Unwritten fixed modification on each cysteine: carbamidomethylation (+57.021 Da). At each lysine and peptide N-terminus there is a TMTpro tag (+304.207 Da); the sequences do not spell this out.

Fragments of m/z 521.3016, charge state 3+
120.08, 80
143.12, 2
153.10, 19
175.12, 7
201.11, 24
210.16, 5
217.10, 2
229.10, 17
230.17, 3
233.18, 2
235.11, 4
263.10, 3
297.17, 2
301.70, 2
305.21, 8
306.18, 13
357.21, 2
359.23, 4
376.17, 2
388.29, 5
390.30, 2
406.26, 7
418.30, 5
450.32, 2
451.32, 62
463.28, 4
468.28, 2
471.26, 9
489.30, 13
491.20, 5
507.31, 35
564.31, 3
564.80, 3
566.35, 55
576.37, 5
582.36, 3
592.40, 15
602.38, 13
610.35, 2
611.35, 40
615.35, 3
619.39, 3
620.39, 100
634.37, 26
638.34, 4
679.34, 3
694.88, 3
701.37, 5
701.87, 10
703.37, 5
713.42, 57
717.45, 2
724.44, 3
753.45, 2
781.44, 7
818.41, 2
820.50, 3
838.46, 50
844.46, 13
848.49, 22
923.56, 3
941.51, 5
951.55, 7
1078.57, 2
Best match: ITDFGLCK
Confidence: toss-up, 45%
Also possible: LTDFGLCK (toss-up, 45%)
The I/L forms fit the peaks equally well.
Measured neutral mass: 1560.883 Da
Fragment ions, taking the likeliest candidate: 120.08 immonium F, 451.32 y1, 838.46 b5, 611.35 y2, 634.37 b3, 306.18 y2(2+), 305.21 whole tag, 951.55 b6, 781.44 b4, 418.30 b1, 923.56 a6, 724.44 y3, 753.45 a4, 390.30 a1
Likely also present: TTLPMFDK (3+), giving 507.31 b2, 566.35 y2, 620.39 b3, 713.42 y3, 717.45 b4, 844.46 y4, 848.49 b5, 941.51 y5

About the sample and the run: Organism(s): Mus musculus. Experimental condition: extract: streptavidin-enriched biotinylated proteins; fraction: fraction 9. Protein cleavage by trypsin. These are HCD spectra.